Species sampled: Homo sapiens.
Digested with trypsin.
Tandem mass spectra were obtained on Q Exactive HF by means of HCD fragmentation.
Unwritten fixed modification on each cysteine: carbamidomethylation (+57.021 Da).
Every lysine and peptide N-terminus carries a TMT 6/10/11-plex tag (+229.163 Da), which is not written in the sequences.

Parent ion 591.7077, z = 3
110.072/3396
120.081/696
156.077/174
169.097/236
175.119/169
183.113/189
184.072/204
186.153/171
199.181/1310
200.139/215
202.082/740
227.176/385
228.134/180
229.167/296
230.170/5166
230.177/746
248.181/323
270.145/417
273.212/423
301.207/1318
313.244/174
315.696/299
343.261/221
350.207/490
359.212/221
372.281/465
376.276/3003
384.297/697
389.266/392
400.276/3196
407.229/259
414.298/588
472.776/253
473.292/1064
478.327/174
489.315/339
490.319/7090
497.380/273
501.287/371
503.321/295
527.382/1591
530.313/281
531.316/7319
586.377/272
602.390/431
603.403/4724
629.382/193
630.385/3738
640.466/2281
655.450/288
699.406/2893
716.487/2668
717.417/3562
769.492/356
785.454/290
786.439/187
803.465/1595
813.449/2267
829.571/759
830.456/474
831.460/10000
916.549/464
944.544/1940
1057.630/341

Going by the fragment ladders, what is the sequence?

The precursor sits at m/z 591.7077 with charge 3+, so the neutral mass is 1772.101 Da.

The y series is read from the C-terminus and starts from water plus a proton (19.018):
y1 376.276: +357.258 = K(+229.16)
y2 490.319: +114.043 = N
y3 603.403: +113.084 = L/I
y4 716.487: +113.084 = L/I
y5 829.571: +113.084 = L/I
Last y -> MH+ (whole peptide): 943.54 = unidentified residues

We read the b series from the N-terminus, starting from a proton (1.007):
b1 301.207: +300.200 = A with the terminal +229.16
b2 400.276: +99.069 = V
b3 531.316: +131.040 = M
b4 630.385: +99.069 = V
b5 717.417: +87.032 = S
b6 831.460: +114.043 = N
b7 944.544: +113.084 = L/I
b8 1057.630: +113.086 = L/I

The matched peptide is AVMVSNILLINK, calculated mass 1772.100 Da. The masses do not tell L from I, so that choice is not read from the ladders.

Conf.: near certain, 99%
Annotation: y1 376.276, y2 490.319, y3 603.403, y4 716.487, y5 829.571, b1 301.207, b2 400.276, b3 531.316, b4 630.385, b5 717.417, b6 831.460, b7 944.544, b8 1057.630, y2-NH3 473.292, y3-NH3 586.377, b5-H2O 699.406, b6-H2O 813.449, a1 273.212, a2 372.281, a3 503.321, a4 602.390, a6 803.465, a7 916.549, SN-H2O internal 184.072, IL-CO internal 199.181, NI-CO internal 200.139, SN internal 202.082, IL internal 227.176, NI internal 228.134, whole tag 230.170